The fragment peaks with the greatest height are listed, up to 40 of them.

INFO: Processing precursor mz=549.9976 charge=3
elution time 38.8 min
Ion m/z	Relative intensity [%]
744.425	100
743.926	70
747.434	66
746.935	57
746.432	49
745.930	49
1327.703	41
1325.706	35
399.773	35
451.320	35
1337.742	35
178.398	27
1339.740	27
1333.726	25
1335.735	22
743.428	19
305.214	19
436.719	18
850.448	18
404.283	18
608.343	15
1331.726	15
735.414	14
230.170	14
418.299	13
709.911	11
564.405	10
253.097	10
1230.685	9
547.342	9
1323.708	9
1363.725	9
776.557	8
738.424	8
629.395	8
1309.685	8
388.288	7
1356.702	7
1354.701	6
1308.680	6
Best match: (+304.21)-IESTDIVLK(+304.21) with a sodium ion in place of a proton (+21.982 Da) (unlocalised) (confidence 0.40)
Measured neutral mass: 1646.971 Da
Fragment ions:
y1 +K(+304.21) 451.320
y2 +L 564.405
y4 +IV 776.557
y8 1230.685
b1 +(+304.21)-I 418.299
b2 +E 547.342
b4 +ST 735.414
intact tag 305.214

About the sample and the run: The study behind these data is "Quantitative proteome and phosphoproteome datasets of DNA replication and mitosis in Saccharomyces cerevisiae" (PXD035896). Species: Saccharomyces cerevisiae. Sample details: strain: W303; material: cells; genotype: wild type; medium: YEPD (yeast extract, peptone, glucose); method: TMT isobaric labelling. Digestion: trypsin. Fragment ions were generated by HCD.